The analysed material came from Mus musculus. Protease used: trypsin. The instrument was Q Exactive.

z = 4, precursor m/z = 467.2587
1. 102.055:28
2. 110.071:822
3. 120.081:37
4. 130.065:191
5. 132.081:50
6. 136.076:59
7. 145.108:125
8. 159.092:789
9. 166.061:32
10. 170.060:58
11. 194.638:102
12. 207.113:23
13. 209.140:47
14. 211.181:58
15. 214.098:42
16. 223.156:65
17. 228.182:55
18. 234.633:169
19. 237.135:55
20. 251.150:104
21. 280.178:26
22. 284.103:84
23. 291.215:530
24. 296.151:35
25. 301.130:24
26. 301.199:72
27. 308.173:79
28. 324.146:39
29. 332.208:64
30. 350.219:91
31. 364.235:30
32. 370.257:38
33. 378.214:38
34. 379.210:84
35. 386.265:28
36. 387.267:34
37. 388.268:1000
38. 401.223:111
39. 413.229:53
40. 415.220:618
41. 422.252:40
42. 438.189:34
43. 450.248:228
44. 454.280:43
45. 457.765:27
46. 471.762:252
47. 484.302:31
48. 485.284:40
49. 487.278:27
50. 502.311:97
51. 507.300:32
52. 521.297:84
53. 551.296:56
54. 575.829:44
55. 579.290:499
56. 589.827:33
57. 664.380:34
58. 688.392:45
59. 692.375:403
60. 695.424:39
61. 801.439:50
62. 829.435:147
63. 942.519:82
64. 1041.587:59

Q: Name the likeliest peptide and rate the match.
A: [+144.1021]-YAAELHLVHWNPK[+144.1021] [probable]

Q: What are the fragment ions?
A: 291.215 = y1, 388.268 = y2, 194.638 = y2++, 502.311 = y3, 688.392 = y4, 413.229 = y5++, 308.173 = b1, 379.210 = b2, 450.248 = b3, 579.290 = b4, 692.375 = b5, 829.435 = b6, 415.220 = b6++, 942.519 = b7, 471.762 = b7++, 1041.587 = b8, 521.297 = b8++, 589.827 = b9++, 370.257 = y2-H2O, 484.302 = y3-H2O, 485.284 = y3-NH3, 280.178 = a1, 422.252 = a3, 551.296 = a4, 664.380 = a5, 801.439 = a6, 209.140 = int(VH-CO), 223.156 = int(LH-CO), 237.135 = int(VH), 251.150 = int(LH), 296.151 = int(HW-CO), 301.130 = int(WN), 324.146 = int(HW), 350.219 = int(HLV), 364.235 = int(LHL), 438.189 = int(HWN), 487.278 = int(HLVH), 102.055 = imm. E, 110.071 = imm. H, 136.076 = imm. Y, 159.092 = imm. W, 145.108 = whole tag

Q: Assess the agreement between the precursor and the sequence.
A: The mass error is -7.2 ppm, as the calculated m/z is 467.2621.

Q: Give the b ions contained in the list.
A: b1, b2, b3, b4, b5, b6, b7, b8 and b9.

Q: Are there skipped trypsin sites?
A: No site was missed.